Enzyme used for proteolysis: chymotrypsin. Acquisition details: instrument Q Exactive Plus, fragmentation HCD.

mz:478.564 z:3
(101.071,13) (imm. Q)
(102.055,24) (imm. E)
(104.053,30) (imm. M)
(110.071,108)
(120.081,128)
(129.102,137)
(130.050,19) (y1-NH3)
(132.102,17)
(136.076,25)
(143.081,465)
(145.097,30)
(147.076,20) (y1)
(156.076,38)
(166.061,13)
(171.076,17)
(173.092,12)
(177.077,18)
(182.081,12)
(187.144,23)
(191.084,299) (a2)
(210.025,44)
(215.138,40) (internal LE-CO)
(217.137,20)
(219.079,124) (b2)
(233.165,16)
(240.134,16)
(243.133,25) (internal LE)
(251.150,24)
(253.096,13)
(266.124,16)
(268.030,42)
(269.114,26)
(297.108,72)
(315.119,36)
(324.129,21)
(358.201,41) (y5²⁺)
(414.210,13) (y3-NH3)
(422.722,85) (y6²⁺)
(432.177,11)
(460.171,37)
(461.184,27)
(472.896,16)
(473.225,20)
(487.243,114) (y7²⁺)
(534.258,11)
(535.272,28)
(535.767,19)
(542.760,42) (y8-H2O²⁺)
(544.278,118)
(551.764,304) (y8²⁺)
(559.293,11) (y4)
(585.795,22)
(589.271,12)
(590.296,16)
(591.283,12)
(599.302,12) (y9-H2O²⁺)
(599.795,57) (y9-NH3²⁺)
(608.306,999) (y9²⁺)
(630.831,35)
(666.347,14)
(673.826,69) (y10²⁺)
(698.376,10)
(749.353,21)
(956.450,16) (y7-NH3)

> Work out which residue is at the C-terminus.
That is glutamine (Q).

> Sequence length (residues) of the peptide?
11 residues long.

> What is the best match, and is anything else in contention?
SMLEEERQQRQ - firm

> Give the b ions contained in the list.
b2.

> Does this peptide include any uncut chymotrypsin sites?
After L3; 1 in total.

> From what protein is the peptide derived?
Large ribosomal subunit protein uL23m (MRPL23, Q16540), residues 128 to 138.